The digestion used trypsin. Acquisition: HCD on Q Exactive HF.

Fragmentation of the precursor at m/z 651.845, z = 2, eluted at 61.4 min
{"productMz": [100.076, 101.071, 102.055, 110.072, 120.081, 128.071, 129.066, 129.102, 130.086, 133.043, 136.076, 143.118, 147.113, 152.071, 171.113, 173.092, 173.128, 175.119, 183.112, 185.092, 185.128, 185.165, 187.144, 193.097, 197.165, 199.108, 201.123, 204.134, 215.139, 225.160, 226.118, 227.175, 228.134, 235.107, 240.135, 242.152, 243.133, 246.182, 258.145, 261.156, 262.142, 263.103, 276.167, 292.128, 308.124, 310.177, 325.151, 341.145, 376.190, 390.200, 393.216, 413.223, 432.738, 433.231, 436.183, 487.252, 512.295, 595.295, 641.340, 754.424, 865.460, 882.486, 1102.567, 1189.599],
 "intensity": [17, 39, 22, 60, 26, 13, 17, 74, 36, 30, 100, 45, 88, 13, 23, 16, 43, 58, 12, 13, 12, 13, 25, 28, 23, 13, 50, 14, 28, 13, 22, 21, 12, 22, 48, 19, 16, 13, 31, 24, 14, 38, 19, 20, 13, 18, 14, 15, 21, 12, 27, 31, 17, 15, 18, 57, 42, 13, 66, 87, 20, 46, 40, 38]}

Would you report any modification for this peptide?
Negative.

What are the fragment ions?
175.119	y1 +R
276.167	y2 +T
413.223	y3 +H
512.295	y4 +V
641.340	y5 +E
754.424	y6 +L
882.486	y7 +Q
1102.567	y9 +GY
1189.599	y10 +S
201.123	b2 +IS
258.145	b3 +G
865.460	y7-NH3
432.738	y7-H2O++
433.231	y7-NH3++
183.112	b2-H2O
240.135	b3-H2O
173.128	a2
215.139	internal-LE-CO
242.152	internal-QL
243.133	internal-LE
292.128	internal-YQ
308.124	internal-SGY
436.183	internal-SGYQ
101.071	immonium Q
102.055	immonium E
110.072	immonium H
136.076	immonium Y

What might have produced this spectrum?
* ISGYQLEVHTR, probability 0.99

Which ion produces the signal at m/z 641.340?
You are looking at y5 at m/z 641.340, which corresponds to the last 5 residues (EVHTR), charge 1+.

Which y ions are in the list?
y1, y2, y3, y4, y5, y6, y7, y9 and y10.

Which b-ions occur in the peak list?
b2 and b3.

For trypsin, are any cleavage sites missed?
No.